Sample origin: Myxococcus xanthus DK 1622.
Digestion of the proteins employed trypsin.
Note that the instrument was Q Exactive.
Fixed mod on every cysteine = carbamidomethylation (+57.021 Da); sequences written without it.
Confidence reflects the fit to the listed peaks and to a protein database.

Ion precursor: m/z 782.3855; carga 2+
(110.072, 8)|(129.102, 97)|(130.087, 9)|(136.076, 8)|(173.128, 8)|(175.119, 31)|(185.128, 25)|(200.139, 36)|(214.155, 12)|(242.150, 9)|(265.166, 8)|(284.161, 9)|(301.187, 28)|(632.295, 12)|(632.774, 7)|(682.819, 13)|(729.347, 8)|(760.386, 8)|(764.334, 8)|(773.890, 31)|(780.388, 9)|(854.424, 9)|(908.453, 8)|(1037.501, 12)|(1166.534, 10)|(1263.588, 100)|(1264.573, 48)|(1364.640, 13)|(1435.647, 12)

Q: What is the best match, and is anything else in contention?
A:
  KATPEEQFEEVTR (prob. 0.99)

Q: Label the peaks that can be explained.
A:
175.119,y1
200.139,b2
284.161,b3-NH3
301.187,b3
632.295,y10 2+
682.819,y11 2+
780.388,y6
908.453,y7
1037.501,y8
1166.534,y9
1263.588,y10
1364.640,y11